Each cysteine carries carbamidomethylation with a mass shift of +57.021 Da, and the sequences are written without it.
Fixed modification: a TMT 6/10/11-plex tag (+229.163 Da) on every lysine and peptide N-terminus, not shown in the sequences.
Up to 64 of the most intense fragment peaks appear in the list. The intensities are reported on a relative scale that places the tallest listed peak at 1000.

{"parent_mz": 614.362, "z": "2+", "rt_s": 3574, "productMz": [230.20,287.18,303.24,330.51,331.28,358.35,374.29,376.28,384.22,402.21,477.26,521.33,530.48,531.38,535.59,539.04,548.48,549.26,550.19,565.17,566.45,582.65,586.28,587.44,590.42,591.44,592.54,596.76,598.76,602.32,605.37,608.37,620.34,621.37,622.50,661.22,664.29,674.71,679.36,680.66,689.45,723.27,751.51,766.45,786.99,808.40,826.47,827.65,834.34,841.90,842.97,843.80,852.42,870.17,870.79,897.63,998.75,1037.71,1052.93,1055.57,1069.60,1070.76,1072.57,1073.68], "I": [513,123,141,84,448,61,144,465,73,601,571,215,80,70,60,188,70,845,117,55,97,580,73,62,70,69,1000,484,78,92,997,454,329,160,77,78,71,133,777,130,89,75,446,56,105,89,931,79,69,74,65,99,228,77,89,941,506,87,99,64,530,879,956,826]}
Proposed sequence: TAFAMTK (99%)
Calculated mass: 1226.7099 Da
Explained intensity: 51%
Peak assignments:
303.24  a1
331.28  b1
358.35  y1-18
374.29  a2
376.28  y1
384.22  b2-18
402.21  b2
477.26  y2
521.33  a3
549.26  b3
550.19  b3 isotope
590.42  y3-18
602.32  b4-18
605.37  precursor-18^2+
608.37  y3
620.34  b4
621.37  b4 isotope
679.36  y4
751.51  b5
808.40  y5-18
826.47  y5
827.65  y5 isotope
834.34  b6-18
852.42  b6
897.63  y6

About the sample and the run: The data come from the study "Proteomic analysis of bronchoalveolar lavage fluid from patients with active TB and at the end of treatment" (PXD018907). The sample analysed here came from Homo sapiens. Cleaved with trypsin. Acquisition details: instrument Orbitrap Fusion Lumos, fragmentation CID. MS2 resolution: low (0.5 m/z tolerance).